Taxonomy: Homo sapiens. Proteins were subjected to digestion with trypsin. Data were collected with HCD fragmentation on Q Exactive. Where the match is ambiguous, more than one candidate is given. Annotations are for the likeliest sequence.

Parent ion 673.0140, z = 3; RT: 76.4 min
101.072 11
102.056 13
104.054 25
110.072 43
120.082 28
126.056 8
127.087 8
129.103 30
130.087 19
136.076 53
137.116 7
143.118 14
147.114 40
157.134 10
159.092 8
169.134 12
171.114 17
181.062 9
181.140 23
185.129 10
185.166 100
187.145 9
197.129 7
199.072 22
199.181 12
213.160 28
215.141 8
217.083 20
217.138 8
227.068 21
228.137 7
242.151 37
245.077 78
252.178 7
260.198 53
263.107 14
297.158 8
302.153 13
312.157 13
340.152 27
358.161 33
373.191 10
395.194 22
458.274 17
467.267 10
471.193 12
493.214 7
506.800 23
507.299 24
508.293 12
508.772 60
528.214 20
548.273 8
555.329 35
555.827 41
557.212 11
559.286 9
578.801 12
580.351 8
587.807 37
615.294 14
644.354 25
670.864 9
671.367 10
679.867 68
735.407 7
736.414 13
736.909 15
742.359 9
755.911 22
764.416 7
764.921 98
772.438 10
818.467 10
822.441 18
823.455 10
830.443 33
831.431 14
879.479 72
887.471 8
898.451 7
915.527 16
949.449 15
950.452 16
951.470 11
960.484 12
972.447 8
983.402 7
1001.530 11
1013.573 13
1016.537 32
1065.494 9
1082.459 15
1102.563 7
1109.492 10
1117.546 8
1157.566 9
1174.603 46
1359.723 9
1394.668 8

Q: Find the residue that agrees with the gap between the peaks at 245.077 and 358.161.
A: Measured gap 113.084 versus residue mass 113.084: a match to leucine or isoleucine (L/I).

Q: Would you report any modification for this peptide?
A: Yes, a heavy SILAC label on R19.

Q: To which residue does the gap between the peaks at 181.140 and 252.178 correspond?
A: Delta = 71.038; match: alanine (A) (residue mass 71.037).

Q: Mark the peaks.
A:
y1 181.140
y2 252.178
y4 508.293
y8 879.479
y9 1016.537
y9(2+) 508.772
y11 1174.603
y11(2+) 587.807
y12(2+) 644.354
y13(2+) 679.867
y14(2+) 736.414
y15(2+) 764.921
y16(2+) 830.443
b2 245.077
b3 358.161
y11-17 1157.566
y11-18(2+) 578.801
y13-18(2+) 670.864
y15-18(2+) 755.911
b2-18 227.068
b3-18 340.152
b4-18 471.193
b5-18 528.214
a1 102.056
a2 217.083
internal GL-28 143.118
internal LA-28 157.134
internal GL 171.114
internal LA 185.129
internal NI 228.137
internal IQ 242.151
internal LMG 302.153
internal MGLA 373.191
Imm-Q 101.072
Imm-M 104.054
Imm-H 110.072
y13-18(2+) isotope 671.367
y14(2+) isotope 736.909

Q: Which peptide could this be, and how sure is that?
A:
1. EDLMGLAIGTHGSNIQQAR[Label:13C(6)] 99%

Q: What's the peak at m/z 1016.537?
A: Assignment for m/z 1016.537: y9, i.e. the last 9 residues (HGSNIQQAR), charge 1+.

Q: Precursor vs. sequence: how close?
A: Theoretical m/z = 673.0124, thus error = +2.4 ppm.

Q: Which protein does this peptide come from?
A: RNA-binding protein FXR1 (FXR1, P51114), residues 227 to 245.

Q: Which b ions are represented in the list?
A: b2 and b3.